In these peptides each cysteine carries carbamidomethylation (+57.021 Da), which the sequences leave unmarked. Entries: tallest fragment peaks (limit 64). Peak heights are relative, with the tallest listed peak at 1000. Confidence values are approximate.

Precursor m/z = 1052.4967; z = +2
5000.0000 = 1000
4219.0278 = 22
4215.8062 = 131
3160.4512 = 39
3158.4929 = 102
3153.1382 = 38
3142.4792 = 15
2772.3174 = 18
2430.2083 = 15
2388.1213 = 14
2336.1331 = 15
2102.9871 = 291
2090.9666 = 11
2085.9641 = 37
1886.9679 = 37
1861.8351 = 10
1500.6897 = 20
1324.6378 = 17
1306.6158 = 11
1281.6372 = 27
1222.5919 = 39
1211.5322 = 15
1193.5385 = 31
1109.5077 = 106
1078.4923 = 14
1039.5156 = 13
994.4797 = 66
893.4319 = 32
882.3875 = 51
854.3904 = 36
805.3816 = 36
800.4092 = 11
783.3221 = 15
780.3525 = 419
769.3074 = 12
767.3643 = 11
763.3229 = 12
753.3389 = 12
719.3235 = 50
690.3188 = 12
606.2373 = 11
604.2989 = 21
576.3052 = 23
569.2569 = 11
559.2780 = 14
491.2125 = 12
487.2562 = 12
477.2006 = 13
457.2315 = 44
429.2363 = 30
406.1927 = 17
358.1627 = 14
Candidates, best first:
- IEDVFDYIDTIPNYDSGK - high
Formula: C95H138N20O34; Monoisotopic mass: 2102.9684 Da; Precursor mass error: +4.9 ppm; Precursor neutral mass: 2102.979 Da; Order not fixed by the main ion series: I1-E2, P12-N13, D15-K18
Assignments:
358.1627 → b(3)
406.1927 → y(4)
429.2363 → a(4)
457.2315 → b(4)
477.2006 → internal-DVFD
491.2125 → internal-EDVF
569.2569 → y(5)
576.3052 → a(5)
604.2989 → b(5)
719.3235 → b(6)
763.3229 → y(7)-NH3
780.3525 → y(7)
854.3904 → a(7)
882.3875 → b(7)
893.4319 → y(8)
994.4797 → y(9)
1109.5077 → y(10)
1193.5385 → b(10)-H2O
1211.5322 → b(10)
1222.5919 → y(11)
1306.6158 → b(11)-H2O
1324.6378 → b(11)
1500.6897 → y(13)
1861.8351 → y(16)

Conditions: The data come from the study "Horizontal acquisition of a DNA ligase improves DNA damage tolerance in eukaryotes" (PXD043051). Material from Adineta vaga was analysed. Sample conditions: material: whole animal soluble protein extract. The proteins were cleaved with trypsin. Data acquired on timsTOF Pro.